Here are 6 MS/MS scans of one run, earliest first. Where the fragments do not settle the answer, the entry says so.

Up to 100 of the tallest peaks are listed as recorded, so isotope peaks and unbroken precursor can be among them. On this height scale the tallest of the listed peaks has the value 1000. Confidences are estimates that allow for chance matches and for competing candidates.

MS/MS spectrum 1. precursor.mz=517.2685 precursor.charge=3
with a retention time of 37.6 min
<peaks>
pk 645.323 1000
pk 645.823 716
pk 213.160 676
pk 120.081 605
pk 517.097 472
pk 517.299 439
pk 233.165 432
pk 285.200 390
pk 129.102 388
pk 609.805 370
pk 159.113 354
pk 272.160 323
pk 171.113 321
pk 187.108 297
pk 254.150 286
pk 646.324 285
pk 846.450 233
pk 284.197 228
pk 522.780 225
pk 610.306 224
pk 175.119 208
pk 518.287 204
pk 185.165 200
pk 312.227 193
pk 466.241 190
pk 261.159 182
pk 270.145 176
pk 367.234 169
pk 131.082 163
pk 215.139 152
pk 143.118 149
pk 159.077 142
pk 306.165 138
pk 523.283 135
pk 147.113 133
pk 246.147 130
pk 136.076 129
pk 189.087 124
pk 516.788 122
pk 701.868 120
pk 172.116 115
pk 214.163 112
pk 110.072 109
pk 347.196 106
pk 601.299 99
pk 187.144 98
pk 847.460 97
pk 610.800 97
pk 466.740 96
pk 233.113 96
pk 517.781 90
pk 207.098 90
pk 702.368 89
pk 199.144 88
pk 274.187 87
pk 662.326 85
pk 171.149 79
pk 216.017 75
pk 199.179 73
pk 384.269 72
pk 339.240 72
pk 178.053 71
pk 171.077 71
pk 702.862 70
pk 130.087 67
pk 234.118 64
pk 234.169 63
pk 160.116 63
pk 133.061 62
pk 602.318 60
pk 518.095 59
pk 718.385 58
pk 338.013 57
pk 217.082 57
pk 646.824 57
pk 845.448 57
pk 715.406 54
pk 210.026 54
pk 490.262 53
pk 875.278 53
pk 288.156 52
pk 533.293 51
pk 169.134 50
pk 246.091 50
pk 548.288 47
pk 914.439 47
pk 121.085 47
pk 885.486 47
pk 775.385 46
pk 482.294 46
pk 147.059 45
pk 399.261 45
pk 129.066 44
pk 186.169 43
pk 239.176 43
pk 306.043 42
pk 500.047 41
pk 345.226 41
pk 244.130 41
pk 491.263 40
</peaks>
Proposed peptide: FLAC[Propionamide]ISSRPGQSGR
Est. probability: 75%
Neutral mass: 1548.784 Da
Peak labels:
  645.32 y12^2
  645.82 y12^2 iso1
  120.08 imm(F)
  233.17 a2
  609.81 y11^2
  646.32 y12^2 iso2
  522.78 y10^2
  610.31 y11^2 iso1
  175.12 y1
  466.24 y9^2
  261.16 b2
  270.15 internal-ISS-H2O
  523.28 y10^2 iso1
  701.87 y13^2
  601.30 y6
  466.74 y9^2 iso1
  702.37 y13^2 iso1
  234.17 a2 iso1
  646.82 y12^2 iso3
  288.16 internal-ISS
  914.44 y9-NH3
  121.09 imm(F) iso1
  775.39 b7-H2O

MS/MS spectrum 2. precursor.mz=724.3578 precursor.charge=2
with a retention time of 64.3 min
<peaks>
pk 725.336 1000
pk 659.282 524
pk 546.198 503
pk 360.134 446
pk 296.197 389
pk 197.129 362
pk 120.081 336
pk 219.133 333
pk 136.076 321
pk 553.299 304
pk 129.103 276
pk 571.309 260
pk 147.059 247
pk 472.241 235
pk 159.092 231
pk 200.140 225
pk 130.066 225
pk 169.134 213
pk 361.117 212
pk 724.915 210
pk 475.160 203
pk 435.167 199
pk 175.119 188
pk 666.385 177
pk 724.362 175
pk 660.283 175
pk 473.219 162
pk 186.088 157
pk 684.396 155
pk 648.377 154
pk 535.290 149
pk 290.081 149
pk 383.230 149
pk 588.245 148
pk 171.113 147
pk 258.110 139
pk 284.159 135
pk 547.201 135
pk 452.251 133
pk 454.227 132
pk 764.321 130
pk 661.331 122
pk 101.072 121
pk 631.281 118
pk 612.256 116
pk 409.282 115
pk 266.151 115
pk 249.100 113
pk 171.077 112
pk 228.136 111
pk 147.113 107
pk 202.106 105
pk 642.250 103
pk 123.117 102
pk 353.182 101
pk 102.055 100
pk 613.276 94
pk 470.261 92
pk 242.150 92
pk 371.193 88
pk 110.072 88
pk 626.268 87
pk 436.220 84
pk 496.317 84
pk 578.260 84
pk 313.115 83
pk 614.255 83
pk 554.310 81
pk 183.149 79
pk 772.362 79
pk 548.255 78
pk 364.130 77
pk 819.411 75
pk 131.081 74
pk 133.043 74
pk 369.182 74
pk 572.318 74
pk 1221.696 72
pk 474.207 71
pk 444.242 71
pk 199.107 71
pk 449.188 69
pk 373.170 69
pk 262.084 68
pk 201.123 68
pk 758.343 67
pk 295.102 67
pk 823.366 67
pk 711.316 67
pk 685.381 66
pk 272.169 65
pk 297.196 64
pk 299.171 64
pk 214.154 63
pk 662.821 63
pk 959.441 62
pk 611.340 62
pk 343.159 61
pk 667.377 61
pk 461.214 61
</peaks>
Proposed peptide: TSSPVVIADC[Propionamide]GQIS
Est. probability: 40%
Neutral mass: 1446.701 Da
Peak labels:
  219.13 y2
  553.30 b6-H2O
  571.31 b6
  472.24 b5
  666.39 b7-H2O
  724.36 parent^2
  684.40 b7
  258.11 b3-H2O
  454.23 b5-H2O
  764.32 y7
  101.07 imm(Q)
  171.08 b2-H2O
  578.26 y5
  444.24 a5
  373.17 b4
  201.12 y2-H2O
  959.44 y9-NH3

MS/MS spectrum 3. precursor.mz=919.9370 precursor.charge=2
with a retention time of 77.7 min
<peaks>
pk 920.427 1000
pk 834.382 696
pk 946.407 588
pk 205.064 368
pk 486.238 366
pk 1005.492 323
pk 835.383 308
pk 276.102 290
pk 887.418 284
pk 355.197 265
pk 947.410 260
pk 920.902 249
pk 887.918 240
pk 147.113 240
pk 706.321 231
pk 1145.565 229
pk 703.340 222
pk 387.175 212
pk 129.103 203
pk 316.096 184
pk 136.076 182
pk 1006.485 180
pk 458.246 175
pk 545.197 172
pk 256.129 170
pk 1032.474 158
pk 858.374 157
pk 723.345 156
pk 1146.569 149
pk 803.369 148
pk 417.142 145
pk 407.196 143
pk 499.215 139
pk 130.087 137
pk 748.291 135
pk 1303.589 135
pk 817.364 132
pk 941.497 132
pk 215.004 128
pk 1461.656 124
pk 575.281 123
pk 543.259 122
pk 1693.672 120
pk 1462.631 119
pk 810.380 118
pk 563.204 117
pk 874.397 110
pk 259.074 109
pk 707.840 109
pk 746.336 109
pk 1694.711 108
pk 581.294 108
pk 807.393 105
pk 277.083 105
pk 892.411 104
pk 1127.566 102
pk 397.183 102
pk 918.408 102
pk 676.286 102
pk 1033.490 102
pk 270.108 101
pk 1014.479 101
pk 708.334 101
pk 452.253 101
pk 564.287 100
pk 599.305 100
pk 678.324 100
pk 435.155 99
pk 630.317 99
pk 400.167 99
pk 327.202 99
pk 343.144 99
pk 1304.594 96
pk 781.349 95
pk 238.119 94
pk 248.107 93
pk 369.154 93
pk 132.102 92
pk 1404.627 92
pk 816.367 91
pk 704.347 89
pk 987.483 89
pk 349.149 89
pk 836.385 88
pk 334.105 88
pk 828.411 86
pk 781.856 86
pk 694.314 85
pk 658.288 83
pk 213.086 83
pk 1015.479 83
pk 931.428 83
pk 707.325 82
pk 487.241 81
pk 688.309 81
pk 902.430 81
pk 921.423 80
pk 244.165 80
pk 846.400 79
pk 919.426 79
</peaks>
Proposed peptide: MPSAVGYQPTLGTEM[Oxidation]GAL
Est. probability: 99%
Precursor mass error: +0.2 ppm
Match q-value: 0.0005
Protein match: ATP synthase subunit beta, chloroplastic (atpB, D1J7B4)
Organism: Ectocarpus siliculosus
Neutral mass: 1837.859 Da
Residues whose order the peaks leave open: M1-A4, G12-E14, M15-A17
Peak labels:
  834.38 b8
  486.24 b5
  1005.49 y10
  835.38 b8 iso1
  276.10 internal-M[Oxidation]GA
  355.20 internal-PSAV
  706.32 b7
  1145.57 b11
  387.18 b4
  316.10 internal-EM[Oxidation]G-H2O
  136.08 imm(Y)
  458.25 a5
  256.13 internal-PSA
  1032.47 b10
  1146.57 b11 iso1
  407.20 y4
  817.36 b8-NH3
  941.50 y10-CH4SO
  575.28 internal-PSAVGY
  543.26 b6
  807.39 y8
  1127.57 b11-H2O
  676.29 y7-H2O
  1014.48 b10-H2O
  599.31 internal-PTLGTE
  678.32 a7
  435.16 internal-GTEM[Oxidation]
  238.12 internal-PSA-H2O
  369.15 b4-H2O
  132.10 y1
  816.37 b8-H2O
  987.48 y10-H2O
  349.15 internal-GYQ
  836.39 b8 iso2
  334.11 internal-EM[Oxidation]G
  694.31 y7
  1015.48 b10-H2O iso1
  931.43 b9
  707.33 b7 iso1
  487.24 b5 iso1
  688.31 b7-H2O

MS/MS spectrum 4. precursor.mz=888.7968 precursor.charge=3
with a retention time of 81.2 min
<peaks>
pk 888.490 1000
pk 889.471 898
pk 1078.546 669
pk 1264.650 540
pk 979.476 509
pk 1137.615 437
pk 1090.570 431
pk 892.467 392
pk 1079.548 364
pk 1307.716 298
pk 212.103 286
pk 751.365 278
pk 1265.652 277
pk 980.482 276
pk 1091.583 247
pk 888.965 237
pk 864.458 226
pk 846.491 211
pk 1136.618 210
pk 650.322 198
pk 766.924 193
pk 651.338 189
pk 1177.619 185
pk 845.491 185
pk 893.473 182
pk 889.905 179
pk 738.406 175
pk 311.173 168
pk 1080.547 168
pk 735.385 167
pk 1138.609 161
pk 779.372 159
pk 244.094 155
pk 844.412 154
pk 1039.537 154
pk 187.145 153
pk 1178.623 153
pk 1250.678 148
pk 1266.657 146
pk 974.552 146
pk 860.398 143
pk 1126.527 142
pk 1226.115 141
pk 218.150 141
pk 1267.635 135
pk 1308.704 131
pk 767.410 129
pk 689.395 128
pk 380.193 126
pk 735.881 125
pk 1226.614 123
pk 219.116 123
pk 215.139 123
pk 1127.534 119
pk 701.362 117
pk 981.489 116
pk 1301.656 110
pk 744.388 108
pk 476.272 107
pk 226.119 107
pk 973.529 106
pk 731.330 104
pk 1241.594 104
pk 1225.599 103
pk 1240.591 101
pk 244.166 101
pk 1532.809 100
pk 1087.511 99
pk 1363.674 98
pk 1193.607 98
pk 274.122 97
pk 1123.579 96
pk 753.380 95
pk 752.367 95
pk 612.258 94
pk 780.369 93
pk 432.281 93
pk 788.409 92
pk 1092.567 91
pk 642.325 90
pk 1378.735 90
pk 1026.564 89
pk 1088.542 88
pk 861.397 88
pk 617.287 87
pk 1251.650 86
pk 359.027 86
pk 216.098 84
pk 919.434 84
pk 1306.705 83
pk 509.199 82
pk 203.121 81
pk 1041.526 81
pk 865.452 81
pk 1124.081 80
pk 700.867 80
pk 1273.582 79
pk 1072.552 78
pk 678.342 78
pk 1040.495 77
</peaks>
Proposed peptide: LTGM[Oxidation]AFRVPTPNVSVVDLTC[Propionamide]TLDK
Est. probability: 75%
Neutral mass: 2663.369 Da
Peak labels:
  1078.55 y9
  1264.65 y11
  979.48 y8
  1090.57 b10
  892.47 b8
  1079.55 y9 iso1
  751.37 y6
  1265.65 y11 iso1
  980.48 y8 iso1
  1091.58 b10 iso1
  864.46 y7
  650.32 y5
  651.34 b12^2
  1177.62 y10
  893.47 b8 iso1
  311.17 internal-PNV
  1080.55 y9 iso2
  735.39 b14-H2O^2
  187.15 a2
  1178.62 y10 iso1
  1266.66 y11 iso2
  1267.64 y23-NH3^2
  735.88 b14-H2O^2 iso1
  215.14 b2
  981.49 y8 iso2
  1301.66 b12
  744.39 b14^2
  476.27 y4
  244.17 a3
  1193.61 b22-NH3^2
  1123.58 y20^2
  752.37 y6 iso1
  642.33 b12-H2O^2
  1124.08 y20^2 iso1
  700.87 b13^2
  1072.55 b10-H2O

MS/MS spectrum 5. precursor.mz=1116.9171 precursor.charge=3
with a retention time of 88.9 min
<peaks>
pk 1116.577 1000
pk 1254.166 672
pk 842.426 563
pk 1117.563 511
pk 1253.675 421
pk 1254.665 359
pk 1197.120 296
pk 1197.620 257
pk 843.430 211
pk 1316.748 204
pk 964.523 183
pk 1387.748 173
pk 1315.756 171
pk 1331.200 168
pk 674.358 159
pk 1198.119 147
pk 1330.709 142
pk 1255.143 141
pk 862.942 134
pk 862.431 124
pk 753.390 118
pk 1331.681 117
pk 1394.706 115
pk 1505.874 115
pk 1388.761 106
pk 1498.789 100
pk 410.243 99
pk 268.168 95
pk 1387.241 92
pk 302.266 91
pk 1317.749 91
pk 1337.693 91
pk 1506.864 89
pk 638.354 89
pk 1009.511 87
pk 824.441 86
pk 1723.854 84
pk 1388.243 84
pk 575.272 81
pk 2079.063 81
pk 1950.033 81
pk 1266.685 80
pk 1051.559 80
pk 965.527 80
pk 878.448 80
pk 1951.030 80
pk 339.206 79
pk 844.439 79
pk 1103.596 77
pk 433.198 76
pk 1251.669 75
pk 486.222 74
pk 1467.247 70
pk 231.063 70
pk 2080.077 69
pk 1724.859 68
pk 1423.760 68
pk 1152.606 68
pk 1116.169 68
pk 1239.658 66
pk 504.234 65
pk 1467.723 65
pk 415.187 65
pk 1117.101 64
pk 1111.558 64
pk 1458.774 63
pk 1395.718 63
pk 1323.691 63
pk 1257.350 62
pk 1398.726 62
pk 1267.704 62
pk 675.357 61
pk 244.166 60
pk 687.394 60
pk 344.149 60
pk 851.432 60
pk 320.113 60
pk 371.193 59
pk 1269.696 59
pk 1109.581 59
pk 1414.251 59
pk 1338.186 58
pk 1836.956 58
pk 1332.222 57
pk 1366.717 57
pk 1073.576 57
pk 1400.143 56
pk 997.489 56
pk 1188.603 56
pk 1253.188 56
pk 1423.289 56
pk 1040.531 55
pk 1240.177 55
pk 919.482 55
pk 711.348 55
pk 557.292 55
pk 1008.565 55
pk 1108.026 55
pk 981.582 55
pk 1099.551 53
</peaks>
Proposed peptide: AGVASQISHISTGGGASLELLEGKELPGIAALDDA isolated at M+1
Est. probability: 99%
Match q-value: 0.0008
Protein match: Phosphoglycerate kinase (Esi_0007_0171, D8LRT8)
Organism: Ectocarpus siliculosus
Neutral mass: 3347.729 Da (M+1 peak)
Residues whose order the peaks leave open: A1-H9, S17-E19, G23-E25, P27-G28, D33-A35
Peak labels:
  1254.17 b26^2 iso1
  842.43 y9
  1253.68 b26^2
  1254.67 b26^2 iso2
  1197.12 b25^2
  1197.62 b25^2 iso1
  843.43 y9 iso1
  964.52 b10
  1387.75 b29^2 iso1
  1331.20 b28^2 iso1
  1198.12 b25^2 iso2
  1330.71 b28^2
  862.43 b19^2
  1394.71 b16
  410.24 internal-PGIAA
  268.17 internal-LPG
  1387.24 b29^2
  1723.85 b19
  1388.24 b29^2 iso2
  575.27 y6
  2079.06 b22
  1950.03 b21
  1051.56 b11
  965.53 b10 iso1
  1951.03 b21 iso1
  339.21 internal-PGIA
  844.44 y9 iso2
  433.20 y4
  1251.67 y13-H2O
  486.22 y5-H2O
  231.06 internal-DD
  2080.08 b22 iso1
  1724.86 b19 iso1
  1152.61 b12
  504.23 y5
  415.19 y4-H2O
  1395.72 b16 iso1
  1323.69 b15
  1398.73 y14
  344.15 internal-LDD
  851.43 b9
  320.11 y3
  371.19 internal-AALD
  1269.70 y13
  1414.25 b30-NH3^2
  1836.96 b20
  1366.72 a16
  1188.60 b25-NH3^2
  1240.18 y26-H2O^2

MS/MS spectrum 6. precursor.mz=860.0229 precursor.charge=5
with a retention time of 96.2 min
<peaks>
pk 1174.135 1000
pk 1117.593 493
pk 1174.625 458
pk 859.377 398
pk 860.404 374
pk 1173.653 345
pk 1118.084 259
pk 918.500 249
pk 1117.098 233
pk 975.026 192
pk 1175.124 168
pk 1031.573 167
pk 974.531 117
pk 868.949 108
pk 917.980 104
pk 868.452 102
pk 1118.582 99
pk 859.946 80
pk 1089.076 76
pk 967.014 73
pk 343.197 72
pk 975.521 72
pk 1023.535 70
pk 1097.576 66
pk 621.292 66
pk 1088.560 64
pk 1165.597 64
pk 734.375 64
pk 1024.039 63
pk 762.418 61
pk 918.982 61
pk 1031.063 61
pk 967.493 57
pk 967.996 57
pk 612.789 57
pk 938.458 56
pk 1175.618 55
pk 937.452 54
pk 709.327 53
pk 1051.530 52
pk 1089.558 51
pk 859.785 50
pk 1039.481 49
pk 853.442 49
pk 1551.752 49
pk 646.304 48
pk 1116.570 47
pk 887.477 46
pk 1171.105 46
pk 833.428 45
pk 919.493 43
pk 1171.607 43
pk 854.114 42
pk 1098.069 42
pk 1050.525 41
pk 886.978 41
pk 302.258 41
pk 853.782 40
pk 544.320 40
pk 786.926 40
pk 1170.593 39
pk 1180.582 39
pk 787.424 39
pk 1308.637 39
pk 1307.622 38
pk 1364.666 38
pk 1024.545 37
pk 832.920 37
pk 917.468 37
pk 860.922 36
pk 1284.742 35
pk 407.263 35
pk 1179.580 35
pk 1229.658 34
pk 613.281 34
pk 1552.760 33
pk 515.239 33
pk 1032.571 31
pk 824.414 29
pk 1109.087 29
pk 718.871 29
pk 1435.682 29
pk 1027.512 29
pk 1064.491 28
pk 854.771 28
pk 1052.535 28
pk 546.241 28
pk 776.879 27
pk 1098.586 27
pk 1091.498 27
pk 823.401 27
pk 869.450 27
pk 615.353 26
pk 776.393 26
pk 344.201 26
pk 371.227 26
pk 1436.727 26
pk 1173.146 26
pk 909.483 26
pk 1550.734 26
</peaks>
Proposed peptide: HTEPGVLSM[Oxidation]ANAGANTN[Deamidated]GSQFFLC[Carbamidomethyl]TVVTSWLDGKHVVFGK isolated at M+2
Est. probability: 60%
Other possibilities: HTEPGVLSM[Oxidation]ANAGAN[Deamidated]TNGSQFFLC[Carbamidomethyl]TVVTSWLDGKHVVFGK isolated at M+2 (confidence 10%); HTEPGVLSM[Oxidation]ANAGANTNGSQFFLC[Carbamidomethyl]TVVTSWLDGKHVVFGK isolated at M+3 (confidence 5%); HTEPGVLSM[Oxidation]ANAGANTNGSQ[Deamidated]FFLC[Carbamidomethyl]TVVTSWLDGKHVVFGK isolated at M+2 (confidence 5%)
Either deamidation, or the instrument picked a heavier isotope.
Protein match: Peptidyl-prolyl cis-trans isomerase (Esi_0014_0052, D8LET8)
Organism: Ectocarpus siliculosus
Neutral mass: 4295.078 Da (M+2 peak)
Peak labels under the best match:
  967.01 y17^2
  1023.54 y18^2
  621.29 b6
  1088.56 y19-NH3^2
  734.38 b7
  1024.04 y18^2 iso1
  612.79 b12^2
  1039.48 b10
  887.48 y16^2 iso1
  1171.11 y20^2 iso1
  1171.61 y20^2 iso2
  886.98 y16^2
  786.93 y14^2
  1170.59 y20^2
  787.42 y14^2 iso1
  1024.55 y18^2 iso2

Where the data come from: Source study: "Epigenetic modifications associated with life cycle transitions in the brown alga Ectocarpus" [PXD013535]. Sample: Ectocarpus siliculosus. Proteolytic enzyme: trypsin. Instrument used: Q Exactive HF-X. Fragmentation used: HCD.